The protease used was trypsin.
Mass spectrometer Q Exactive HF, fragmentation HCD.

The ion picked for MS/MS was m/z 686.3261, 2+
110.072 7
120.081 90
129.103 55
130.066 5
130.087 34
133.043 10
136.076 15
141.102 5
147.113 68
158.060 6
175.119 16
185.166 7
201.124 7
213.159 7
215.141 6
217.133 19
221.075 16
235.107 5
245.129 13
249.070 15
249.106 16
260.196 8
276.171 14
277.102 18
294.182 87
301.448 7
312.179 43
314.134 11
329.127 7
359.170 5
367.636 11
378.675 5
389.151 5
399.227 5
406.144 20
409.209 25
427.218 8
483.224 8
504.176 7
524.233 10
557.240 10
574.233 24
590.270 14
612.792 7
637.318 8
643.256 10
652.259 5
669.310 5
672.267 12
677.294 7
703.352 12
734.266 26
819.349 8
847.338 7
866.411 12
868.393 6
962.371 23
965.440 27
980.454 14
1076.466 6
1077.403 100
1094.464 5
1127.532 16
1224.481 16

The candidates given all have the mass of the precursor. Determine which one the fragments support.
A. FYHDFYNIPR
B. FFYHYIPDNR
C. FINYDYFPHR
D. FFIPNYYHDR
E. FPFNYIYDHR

(E)

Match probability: 99%
Annotation: immonium F at 120.08; y2 at 312.18; a2 at 217.13; y1 at 175.12; y8 at 1127.53; immonium Y at 136.08; y4 at 590.27; y7 at 980.45; b2 at 245.13; y6 at 866.41; y5 at 703.35; y9 2+ at 612.79; immonium H at 110.07; int PFN at 359.17; b5 at 669.31